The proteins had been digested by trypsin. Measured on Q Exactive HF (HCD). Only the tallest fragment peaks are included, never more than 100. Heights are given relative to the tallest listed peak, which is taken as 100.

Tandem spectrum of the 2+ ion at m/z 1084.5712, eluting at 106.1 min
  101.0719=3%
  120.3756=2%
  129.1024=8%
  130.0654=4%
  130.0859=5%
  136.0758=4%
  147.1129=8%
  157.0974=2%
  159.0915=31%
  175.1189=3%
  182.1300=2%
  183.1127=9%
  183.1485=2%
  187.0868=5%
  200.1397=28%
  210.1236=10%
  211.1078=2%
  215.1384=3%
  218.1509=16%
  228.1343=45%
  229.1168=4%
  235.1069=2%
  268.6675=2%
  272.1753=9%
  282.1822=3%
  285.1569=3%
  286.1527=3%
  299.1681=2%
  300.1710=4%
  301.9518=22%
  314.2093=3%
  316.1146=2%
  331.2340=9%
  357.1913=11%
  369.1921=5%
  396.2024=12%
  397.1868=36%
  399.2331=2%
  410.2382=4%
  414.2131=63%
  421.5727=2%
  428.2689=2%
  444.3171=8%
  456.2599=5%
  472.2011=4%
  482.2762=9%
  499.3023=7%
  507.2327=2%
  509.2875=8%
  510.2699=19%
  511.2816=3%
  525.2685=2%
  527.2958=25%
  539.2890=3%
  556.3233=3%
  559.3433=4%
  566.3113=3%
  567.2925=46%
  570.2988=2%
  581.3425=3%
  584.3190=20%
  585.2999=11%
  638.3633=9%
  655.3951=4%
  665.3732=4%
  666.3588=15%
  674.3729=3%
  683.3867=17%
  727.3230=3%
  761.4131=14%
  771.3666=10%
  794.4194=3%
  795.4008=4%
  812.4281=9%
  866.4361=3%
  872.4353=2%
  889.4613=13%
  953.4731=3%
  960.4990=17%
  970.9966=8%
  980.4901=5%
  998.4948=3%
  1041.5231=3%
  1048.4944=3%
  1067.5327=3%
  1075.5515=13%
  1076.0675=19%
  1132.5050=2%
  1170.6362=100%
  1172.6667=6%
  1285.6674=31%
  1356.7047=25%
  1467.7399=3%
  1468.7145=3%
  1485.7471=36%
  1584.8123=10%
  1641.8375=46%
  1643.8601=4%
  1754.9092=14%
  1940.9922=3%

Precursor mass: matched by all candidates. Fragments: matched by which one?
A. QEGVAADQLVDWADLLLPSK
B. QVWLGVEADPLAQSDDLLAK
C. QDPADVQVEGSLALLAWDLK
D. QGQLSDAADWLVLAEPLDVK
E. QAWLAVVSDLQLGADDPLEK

B - QVWLGVEADPLAQSDDLLAK.

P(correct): 99%
Ions assigned: 101.0719 a1, 129.1024 y1-H2O, 130.0859 y1-NH3, 147.1129 y1, 157.0974 int GV, 159.0915 Imm-W, 200.1397 a2, 210.1236 b2-H2O, 211.1078 b2-NH3, 218.1509 y2, 228.1343 b2, 229.1168 int VE, 272.1753 int WL-CO, 282.1822 int PLA, 286.1527 int VW, 300.1710 int WL, 314.2093 y3-NH3, 316.1146 int EAD, 331.2340 y3, 357.1913 int WLG, 396.2024 b3-H2O, 397.1868 b3-NH3, 410.2382 int PLAQ, 414.2131 b3, 444.3171 y4, 456.2599 int VWLG, 499.3023 a4, 509.2875 b4-H2O, 510.2699 b4-NH3, 527.2958 b4, 556.3233 a5, 559.3433 y5, 566.3113 b5-H2O, 567.2925 b5-NH3, 584.3190 b5, 655.3951 a6, 665.3732 b6-H2O, 666.3588 b6-NH3, 674.3729 y6, 683.3867 b6, 761.4131 y7, 794.4194 b7-H2O, 795.4008 b7-NH3, 812.4281 b7, 866.4361 b8-NH3, 872.4353 y8-NH3, 889.4613 y8, 960.4990 y9, 970.9966 y18^2, 980.4901 b9-H2O, 998.4948 b9, 1075.5515 prec-H2O^2, 1170.6362 y11, 1285.6674 y12, 1356.7047 y13, 1467.7399 y14-H2O, 1468.7145 y14-NH3, 1485.7471 y14, 1584.8123 y15, 1641.8375 y16, 1754.9092 y17, 1940.9922 y18